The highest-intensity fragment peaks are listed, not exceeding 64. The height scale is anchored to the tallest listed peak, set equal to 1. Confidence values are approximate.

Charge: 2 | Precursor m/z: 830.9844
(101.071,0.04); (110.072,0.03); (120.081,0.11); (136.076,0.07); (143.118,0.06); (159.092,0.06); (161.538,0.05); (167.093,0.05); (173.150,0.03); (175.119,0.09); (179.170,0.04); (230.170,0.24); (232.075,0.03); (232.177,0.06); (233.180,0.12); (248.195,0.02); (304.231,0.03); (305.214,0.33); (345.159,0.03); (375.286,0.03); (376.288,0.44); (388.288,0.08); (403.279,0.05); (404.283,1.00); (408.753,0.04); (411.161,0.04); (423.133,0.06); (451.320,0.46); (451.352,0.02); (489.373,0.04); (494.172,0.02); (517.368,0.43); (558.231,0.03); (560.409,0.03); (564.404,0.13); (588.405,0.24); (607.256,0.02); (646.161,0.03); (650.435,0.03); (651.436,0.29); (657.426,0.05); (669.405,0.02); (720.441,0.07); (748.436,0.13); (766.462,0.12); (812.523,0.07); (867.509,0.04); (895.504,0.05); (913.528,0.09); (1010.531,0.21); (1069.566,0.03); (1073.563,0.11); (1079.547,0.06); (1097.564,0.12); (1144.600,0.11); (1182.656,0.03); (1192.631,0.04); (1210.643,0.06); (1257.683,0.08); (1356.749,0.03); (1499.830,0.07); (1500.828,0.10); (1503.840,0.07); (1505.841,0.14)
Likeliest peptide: [TMTpro]-VIAC[Carbamidomethyl]FDSLK[TMTpro]
Confidence: 99%
Also possible: none close
Modifications: a TMTpro tag on the N-terminus, carbamidomethylation on C4 and a TMTpro tag on K9 | Error: +1.6 ppm | Explained intensity: 72% | Bonds covered: 8 of 8 | Measured neutral mass: 1659.954 Da
Identified fragments: imm(F) 120.081; internal-AC[Carbamidomethyl] 232.075; cleaved tag 305.214; internal-IAC[Carbamidomethyl] 345.159; a1 376.288; b1 404.283; internal-C[Carbamidomethyl]FD 423.133; y1 451.320; a2 489.373; internal-AC[Carbamidomethyl]FD 494.172; b2 517.368; a3 560.409; y2 564.404; b3 588.405; y3 651.436; a4 720.441; b4 748.436; y4 766.462; a5 867.509; b5 895.504; y5 913.528; b6 1010.531; a7 1069.566; y6 1073.563; b7-H2O 1079.547; b7 1097.564; y7 1144.600; a8 1182.656; b8-H2O 1192.631; b8 1210.643; y8 1257.683

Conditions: Sample source (organism): Homo sapiens. The sample: strain: HEK293; material: cells; fraction: 18. For digestion, trypsin was used. Fragmentation was carried out by HCD, with Q Exactive as the instrument.